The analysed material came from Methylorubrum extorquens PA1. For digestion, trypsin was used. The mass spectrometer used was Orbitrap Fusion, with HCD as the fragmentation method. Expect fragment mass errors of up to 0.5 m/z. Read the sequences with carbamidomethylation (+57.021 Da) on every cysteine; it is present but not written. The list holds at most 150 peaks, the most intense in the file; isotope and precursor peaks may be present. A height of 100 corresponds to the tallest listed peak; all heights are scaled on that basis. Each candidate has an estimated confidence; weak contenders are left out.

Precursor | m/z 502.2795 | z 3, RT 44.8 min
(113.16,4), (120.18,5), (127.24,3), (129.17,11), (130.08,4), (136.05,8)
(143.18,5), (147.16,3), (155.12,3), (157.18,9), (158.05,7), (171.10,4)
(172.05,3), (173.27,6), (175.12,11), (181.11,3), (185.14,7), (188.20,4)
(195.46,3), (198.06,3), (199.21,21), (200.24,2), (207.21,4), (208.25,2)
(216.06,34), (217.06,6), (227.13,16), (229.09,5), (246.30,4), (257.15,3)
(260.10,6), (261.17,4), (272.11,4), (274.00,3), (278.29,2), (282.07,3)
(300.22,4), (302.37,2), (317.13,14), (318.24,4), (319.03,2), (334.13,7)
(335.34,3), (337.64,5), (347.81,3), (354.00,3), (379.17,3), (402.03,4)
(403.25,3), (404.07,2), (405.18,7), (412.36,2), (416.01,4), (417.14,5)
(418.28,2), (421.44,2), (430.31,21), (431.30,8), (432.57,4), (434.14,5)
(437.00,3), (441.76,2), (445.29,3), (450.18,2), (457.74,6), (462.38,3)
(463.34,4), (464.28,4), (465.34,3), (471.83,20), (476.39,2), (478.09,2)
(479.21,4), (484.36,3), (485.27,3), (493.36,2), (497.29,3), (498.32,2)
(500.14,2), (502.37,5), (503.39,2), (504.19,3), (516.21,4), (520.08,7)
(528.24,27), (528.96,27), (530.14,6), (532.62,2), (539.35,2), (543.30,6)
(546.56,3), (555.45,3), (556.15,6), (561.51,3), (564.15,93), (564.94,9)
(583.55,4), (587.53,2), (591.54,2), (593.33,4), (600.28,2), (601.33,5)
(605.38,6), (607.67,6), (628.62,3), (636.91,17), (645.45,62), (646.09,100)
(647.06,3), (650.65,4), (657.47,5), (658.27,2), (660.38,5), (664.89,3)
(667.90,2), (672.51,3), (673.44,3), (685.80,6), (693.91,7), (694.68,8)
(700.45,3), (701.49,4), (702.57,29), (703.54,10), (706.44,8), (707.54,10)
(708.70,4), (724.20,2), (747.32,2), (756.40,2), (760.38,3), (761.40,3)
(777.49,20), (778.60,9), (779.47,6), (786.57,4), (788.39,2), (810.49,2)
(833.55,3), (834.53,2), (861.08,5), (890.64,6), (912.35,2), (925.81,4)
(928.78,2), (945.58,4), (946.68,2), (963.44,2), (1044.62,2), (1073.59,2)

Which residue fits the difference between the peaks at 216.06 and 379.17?
Observed difference: 163.11. Matching residue: tyrosine (Y). Residue mass: 163.06.

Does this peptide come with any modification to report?
No, none.

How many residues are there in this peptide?
Residues: 13.

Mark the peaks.
175.12 = y1, 317.13 = y3, 430.31 = y4, 543.30 = y5, 471.83 = y8^2+, 528.24 = y9^2+, 564.15 = y10^2+, 645.45 = y11^2+, 702.57 = y12^2+, 216.06 = b2, 379.17 = b3, 450.18 = b4, 157.18 = y1-H2O, 199.21 = b2-NH3, 136.05 = immonium Y, 431.30 = y4 isotope

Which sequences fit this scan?
TNYALRENILAAR
Probability: 0.99

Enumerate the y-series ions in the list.
y1, y3, y4, y5, y8, y9, y10, y11 and y12.